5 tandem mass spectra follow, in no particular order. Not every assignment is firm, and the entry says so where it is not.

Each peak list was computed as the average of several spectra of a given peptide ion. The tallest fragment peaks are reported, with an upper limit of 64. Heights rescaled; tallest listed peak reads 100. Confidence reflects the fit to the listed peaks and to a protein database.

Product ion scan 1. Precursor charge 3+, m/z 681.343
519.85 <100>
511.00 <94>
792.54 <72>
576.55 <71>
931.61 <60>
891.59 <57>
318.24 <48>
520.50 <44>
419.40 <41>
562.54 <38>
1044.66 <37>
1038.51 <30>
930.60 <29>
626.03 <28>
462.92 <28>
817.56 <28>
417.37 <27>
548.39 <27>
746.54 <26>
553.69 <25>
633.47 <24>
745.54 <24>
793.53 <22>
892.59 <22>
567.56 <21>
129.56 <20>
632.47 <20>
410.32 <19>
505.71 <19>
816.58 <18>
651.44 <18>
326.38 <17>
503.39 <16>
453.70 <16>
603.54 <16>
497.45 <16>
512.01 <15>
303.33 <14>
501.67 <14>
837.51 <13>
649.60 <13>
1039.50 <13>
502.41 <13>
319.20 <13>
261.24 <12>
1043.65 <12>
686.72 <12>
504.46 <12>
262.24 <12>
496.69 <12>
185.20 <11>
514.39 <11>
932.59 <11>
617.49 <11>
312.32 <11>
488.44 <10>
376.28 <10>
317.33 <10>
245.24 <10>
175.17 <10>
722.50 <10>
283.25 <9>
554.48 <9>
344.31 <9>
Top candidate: ELRDHADSNIVIMMVGNK [high, 99%]
Backbone bonds with an ion: 12 of 17
Assigned peaks:
519.85,b_9++
792.54,y_7+
576.55,b_10++
891.59,y_8+
318.24,y_3+
419.40,b_7++
1038.51,b_9+
626.03,b_11++
462.92,b_8++
417.37,y_4+
548.39,y_5+
793.53,y_7+ M+1
892.59,y_8+ M+1
567.56,b_10-H2O++
651.44,b_5+
326.38,b_5++
603.54,y_11++
837.51,b_7+
1039.50,b_9+ M+1
261.24,y_2+
514.39,b_4+
722.50,b_6+

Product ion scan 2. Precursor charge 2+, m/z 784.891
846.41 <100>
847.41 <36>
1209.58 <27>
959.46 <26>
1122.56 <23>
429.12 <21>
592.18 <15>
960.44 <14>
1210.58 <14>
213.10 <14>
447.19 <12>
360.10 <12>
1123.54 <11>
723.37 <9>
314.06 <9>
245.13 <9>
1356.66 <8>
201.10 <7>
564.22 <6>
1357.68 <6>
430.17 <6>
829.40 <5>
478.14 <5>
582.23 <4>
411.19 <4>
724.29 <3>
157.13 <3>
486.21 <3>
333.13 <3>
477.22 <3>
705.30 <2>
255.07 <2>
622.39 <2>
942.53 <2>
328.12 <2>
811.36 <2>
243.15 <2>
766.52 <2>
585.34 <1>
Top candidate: DPFSYLPQGFLER [high, 99%]
Backbone bonds with an ion: 6 of 12
Assigned peaks:
846.41,y_7+
847.41,y_7+ M+1
1209.58,y_10+
959.46,y_8+
1122.56,y_9+
429.12,b_4-H2O+
592.18,b_5-H2O+
960.44,y_8+ M+1
1210.58,y_10+ M+1
213.10,b_2+
447.19,b_4+
360.10,b_3+
1123.54,y_9+ M+1
723.37,b_6+
1356.66,y_11+
564.22,y_4+
1357.68,y_11+ M+1
829.40,y_7-NH3+
582.23,a_5+
724.29,b_6+ M+1
157.13,y_1-H2O+
705.30,b_6-H2O+
942.53,y_8-NH3+

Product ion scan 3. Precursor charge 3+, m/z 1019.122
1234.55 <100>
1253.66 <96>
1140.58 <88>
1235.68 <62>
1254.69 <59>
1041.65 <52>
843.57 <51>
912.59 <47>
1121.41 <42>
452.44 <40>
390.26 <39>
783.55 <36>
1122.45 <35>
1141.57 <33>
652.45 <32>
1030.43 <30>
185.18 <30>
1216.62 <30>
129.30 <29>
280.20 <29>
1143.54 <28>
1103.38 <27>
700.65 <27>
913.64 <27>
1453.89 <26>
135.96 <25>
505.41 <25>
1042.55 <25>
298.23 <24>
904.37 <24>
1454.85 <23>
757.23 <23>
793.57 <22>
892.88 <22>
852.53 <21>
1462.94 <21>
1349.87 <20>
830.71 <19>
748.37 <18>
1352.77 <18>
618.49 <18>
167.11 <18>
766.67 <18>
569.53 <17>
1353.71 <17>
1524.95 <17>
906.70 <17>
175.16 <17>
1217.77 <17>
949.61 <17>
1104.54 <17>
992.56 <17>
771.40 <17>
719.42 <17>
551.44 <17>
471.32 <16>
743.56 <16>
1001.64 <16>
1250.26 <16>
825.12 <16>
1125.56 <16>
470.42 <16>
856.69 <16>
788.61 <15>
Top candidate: EGHSC[+57.0215]SMDGC[+57.0215]LPSLATVIVEEMFDGSVK [high, 99%]
Backbone bonds with an ion: 14 of 27
Assigned peaks:
1234.55,b_11+
1253.66,y_11+
1140.58,y_10+
1235.68,b_11+ M+1
1254.69,y_11+ M+1
1041.65,y_9+
843.57,b_16-H2O++
912.59,y_8+
1121.41,b_10+
390.26,y_4+
783.55,y_7+
1122.45,b_10+ M+1
1141.57,y_10+ M+1
652.45,y_6+
1216.62,b_11-H2O+
129.30,y_1-H2O+
1103.38,b_10-H2O+
913.64,y_8+ M+1
1453.89,y_13+
505.41,y_5+
1042.55,y_9+ M+1
904.37,b_8+
1454.85,y_13+ M+1
852.53,b_16++
1352.77,y_12+
766.67,b_14++
1353.71,y_12+ M+1
1524.95,y_14+
1217.77,b_11-H2O+ M+1
949.61,b_18-H2O++
1104.54,b_10-H2O+ M+1
771.40,b_7-H2O+

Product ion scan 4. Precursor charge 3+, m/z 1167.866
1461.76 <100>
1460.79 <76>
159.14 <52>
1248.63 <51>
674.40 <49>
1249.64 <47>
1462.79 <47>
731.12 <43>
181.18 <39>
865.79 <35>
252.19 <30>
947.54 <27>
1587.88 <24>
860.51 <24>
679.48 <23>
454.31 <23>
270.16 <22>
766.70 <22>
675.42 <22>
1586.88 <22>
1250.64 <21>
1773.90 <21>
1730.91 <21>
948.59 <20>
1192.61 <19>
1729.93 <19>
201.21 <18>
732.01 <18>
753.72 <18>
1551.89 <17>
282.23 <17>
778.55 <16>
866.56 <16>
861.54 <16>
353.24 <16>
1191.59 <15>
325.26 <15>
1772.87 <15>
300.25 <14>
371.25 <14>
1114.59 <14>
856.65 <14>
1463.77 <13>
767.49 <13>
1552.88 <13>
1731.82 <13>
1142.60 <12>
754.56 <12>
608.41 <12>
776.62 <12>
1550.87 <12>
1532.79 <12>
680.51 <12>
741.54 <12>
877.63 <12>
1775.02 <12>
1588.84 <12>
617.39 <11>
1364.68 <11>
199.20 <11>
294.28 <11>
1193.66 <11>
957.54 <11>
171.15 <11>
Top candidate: EVAAFLGQTSHETTGGWPTAPDGPFSWGYC[+57.0215]FK [fairly high, 90%]
Backbone bonds with an ion: 14 of 31
Assigned peaks:
1460.79,y_12+
159.14,W immonium
1248.63,y_10+
674.40,y_5+
731.12,y_12++
865.79,y_15++
947.54,y_7+
1587.88,b_16+ M+1
860.51,y_6+
454.31,y_3+
766.70,y_13++
675.42,y_5+ M+1
1586.88,b_16+
1730.91,y_15+ M+1
948.59,y_7+ M+1
1729.93,y_15+
201.21,a_2+
282.23,b_3-H2O+
861.54,y_6+ M+1
353.24,b_4-H2O+
1191.59,y_9+
1772.87,b_17+
300.25,b_3+
371.25,b_4+
617.39,y_4+
294.28,y_2+

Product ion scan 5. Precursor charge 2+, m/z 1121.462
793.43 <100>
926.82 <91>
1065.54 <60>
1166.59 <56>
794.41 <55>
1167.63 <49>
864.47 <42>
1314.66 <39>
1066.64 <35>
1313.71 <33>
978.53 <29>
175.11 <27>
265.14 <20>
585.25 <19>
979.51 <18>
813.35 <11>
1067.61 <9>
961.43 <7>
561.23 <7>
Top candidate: EYPSGS[+79.9663]PMFTSNAPSAAYER [medium, 75%] / EYPS[+79.9663]GSPMFTSNAPSAAYER [very low, 15%]
Localization is not certain.
Assigned peaks under the best match:
793.43,y_7+
926.82,y_17++ or y_18-H3PO4++
1065.54,y_10+
1166.59,y_11+
794.41,y_7+ M+1
1167.63,y_11+ M+1
864.47,y_8+
1066.64,y_10+ M+1
1313.71,y_12+
978.53,y_9+
175.11,y_1+
265.14,a_2+
979.51,y_9+ M+1
961.43,y_9-NH3+

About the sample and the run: The sample was prepared from Zea mays. For these spectra the fragmentation method was HCD. Fragment tolerance: 0.5 m/z.